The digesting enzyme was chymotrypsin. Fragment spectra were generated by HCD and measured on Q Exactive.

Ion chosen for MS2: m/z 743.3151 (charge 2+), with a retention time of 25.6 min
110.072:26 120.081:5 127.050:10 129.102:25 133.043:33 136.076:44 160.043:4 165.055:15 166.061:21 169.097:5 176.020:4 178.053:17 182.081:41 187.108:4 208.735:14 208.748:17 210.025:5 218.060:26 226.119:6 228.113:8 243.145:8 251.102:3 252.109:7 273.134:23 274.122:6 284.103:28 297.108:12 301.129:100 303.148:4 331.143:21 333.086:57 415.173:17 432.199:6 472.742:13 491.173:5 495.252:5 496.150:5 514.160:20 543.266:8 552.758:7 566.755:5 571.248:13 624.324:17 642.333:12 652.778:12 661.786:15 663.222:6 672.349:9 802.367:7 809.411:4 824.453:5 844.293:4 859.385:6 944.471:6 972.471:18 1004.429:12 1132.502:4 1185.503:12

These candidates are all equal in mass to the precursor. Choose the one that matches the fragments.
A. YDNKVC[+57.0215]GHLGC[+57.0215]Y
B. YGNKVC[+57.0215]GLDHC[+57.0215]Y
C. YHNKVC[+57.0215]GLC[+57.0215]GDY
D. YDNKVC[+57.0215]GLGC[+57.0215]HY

C = YHNKVC[+57.0215]GLC[+57.0215]GDY.

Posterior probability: 0.99
Explained peaks: 301.13 is b2; 333.09 is internal C[+57.0215]GD; 136.08 is Y immonium; 182.08 is y1; 133.04 is C(cam) immonium; 218.06 is internal C[+57.0215]G; 110.07 is H immonium; 273.13 is a2; 331.14 is internal C[+57.0215]GL; 514.16 is y4; 972.47 is b8; 624.32 is b5-H2O; 415.17 is b3; 661.79 is y11++; 652.78 is b11++; 297.11 is y2; 642.33 is b5; 1185.50 is y10; 243.15 is internal NK; 543.27 is b4; 802.37 is b6; 252.11 is internal HN; 274.12 is internal LC[+57.0215]; 859.39 is b7; 944.47 is a8; 496.15 is y4-H2O; 491.17 is internal C[+57.0215]GLC[+57.0215]; 566.76 is b9++; 1132.50 is b9; 844.29 is y7